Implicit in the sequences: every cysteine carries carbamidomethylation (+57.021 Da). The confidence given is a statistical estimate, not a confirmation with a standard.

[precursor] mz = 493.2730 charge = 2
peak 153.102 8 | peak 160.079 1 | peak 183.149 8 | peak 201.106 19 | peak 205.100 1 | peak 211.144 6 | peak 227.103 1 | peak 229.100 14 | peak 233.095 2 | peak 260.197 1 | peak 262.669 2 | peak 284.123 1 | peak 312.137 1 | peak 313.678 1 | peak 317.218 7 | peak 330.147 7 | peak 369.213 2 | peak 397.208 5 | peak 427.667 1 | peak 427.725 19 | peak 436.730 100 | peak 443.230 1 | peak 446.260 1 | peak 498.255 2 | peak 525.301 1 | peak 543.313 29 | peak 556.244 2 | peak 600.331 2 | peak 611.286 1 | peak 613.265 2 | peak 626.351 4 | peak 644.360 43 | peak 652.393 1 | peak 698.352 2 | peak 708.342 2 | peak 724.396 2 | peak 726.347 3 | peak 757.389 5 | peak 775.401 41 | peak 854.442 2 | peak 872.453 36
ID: IPMTPEGLK [99%]
Precursor mass error: +0.0 ppm | Intensity explained: 94% | Bonds covered: 7 of 8 | Protein: Probable transaldolase (tal, O66520) | Residues: 84-92 | Observed mass: 984.531 Da
Annotated peaks:
| m/z | ion |
|---|---|
| 260.197 | y(2) |
| 317.218 | y(3) |
| 446.260 | y(4) |
| 543.313 | y(5) |
| 644.360 | y(6) |
| 775.401 | y(7) |
| 872.453 | y(8) |
| 436.730 | y(8)^2 |
| 211.144 | b(2) |
| 443.230 | b(4) |
| 726.347 | b(7) |
| 525.301 | y(5)-H2O |
| 626.351 | y(6)-H2O |
| 313.678 | y(6)-H2O^2 |
| 757.389 | y(7)-H2O |
| 854.442 | y(8)-H2O |
| 427.725 | y(8)-H2O^2 |
| 708.342 | b(7)-H2O |
| 183.149 | a(2) |
| 698.352 | a(7) |
| 201.106 | int PM-CO |
| 205.100 | int MT-CO |
| 227.103 | int PE |
| 229.100 | int PM |
| 233.095 | int MT |
| 284.123 | int PEG |
| 312.137 | int PMT-H2O |
| 330.147 | int PMT |
| 397.208 | int PEGL |
| 556.244 | int PMTPE |
| 613.265 | int PMTPEG |

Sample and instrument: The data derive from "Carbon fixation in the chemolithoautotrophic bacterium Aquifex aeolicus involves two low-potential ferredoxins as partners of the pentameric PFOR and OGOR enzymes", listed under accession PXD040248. Sample origin: Aquifex aeolicus. Sample details: strain: VF5; material: cells; medium: SME mineral medium with thiosulfate under H2/CO2; time: late exponential phase; extract: total protein extract (5% SDS), S-Trap digestion. Proteolysis was carried out with trypsin. Acquisition: HCD on Q Exactive.